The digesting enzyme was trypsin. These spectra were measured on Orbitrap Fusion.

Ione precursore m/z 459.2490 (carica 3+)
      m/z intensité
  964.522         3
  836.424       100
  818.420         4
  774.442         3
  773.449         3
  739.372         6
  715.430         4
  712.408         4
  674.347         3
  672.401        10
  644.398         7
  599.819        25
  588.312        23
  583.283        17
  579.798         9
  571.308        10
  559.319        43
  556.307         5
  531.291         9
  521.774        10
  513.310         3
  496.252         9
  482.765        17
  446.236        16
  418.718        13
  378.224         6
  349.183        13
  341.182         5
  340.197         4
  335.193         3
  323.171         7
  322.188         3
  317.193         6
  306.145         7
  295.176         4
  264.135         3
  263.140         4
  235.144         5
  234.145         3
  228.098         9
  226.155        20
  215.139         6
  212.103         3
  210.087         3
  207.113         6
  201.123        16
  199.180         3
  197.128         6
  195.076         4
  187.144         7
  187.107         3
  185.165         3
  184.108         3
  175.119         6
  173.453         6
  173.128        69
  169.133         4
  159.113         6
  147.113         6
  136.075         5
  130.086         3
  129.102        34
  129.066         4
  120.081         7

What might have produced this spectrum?
#1 SLNPKPGVSFSSR (confidence 0.99)

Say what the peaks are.
836.424 -> y8; 173.128 -> a2; 588.312 -> y11²⁺; 226.155 -> internal-PK; 482.765 -> y9²⁺; 583.283 -> y5; 201.123 -> b2; 418.718 -> y8²⁺; 349.183 -> y3; 531.291 -> y10²⁺; 496.252 -> y4; 579.798 -> y11-NH3²⁺; 120.081 -> immonium F; 175.119 -> y1; 739.372 -> y7; 159.113 -> internal-VS-CO; 341.182 -> internal-PGVS; 818.420 -> y8-H2O; 340.197 -> internal-NPK; 187.107 -> internal-VS; 964.522 -> y9; 184.108 -> internal-NP-CO; 212.103 -> internal-NP
Probable co-eluting peptide: GSTILEAAR [z=2] - 317.193 -> y3; 446.236 -> y4; 559.319 -> y5; 672.401 -> y6; 773.449 -> y7